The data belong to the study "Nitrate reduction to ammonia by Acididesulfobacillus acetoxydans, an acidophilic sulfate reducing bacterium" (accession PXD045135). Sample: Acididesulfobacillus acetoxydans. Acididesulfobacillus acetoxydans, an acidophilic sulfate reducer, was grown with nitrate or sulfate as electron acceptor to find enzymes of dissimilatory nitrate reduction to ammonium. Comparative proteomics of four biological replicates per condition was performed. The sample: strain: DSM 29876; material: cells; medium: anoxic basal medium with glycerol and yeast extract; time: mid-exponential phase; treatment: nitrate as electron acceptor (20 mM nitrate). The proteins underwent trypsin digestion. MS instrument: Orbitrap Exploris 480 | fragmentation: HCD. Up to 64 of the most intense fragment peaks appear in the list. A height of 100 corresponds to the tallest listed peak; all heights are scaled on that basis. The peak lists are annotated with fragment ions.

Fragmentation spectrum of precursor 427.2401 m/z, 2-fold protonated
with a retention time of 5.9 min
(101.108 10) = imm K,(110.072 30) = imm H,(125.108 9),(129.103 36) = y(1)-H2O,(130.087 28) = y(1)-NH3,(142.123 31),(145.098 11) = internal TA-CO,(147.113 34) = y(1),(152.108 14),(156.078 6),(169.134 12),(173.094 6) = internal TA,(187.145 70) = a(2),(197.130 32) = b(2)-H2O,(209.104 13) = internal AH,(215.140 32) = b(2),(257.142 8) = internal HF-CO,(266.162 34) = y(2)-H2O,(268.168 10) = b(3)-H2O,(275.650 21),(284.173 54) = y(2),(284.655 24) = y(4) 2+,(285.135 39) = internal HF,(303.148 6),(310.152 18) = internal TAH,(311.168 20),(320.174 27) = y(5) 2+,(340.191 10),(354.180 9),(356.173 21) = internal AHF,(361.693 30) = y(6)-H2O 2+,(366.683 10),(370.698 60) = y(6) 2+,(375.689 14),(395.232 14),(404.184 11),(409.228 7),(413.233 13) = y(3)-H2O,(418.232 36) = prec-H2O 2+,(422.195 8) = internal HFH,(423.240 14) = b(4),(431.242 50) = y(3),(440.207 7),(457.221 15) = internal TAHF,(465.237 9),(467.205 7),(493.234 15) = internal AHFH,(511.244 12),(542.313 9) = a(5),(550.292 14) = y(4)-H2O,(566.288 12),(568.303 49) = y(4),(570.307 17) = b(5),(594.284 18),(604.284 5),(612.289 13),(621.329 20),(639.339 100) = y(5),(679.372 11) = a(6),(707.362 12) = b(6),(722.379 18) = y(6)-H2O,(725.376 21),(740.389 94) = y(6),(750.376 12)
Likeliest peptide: LTAHFHK (prob. 99%)
Molecular formula: C40H60N12O9
Theoretical neutral mass: 852.4606 Da
Explained intensity: 77%
Cleavages seen: 6 of 6
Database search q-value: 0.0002
Protein: Probable nitronate monooxygenase (DEACI_0862, A0A8S0W9N1)
Residues: 317-323
Neutral mass: 852.466 Da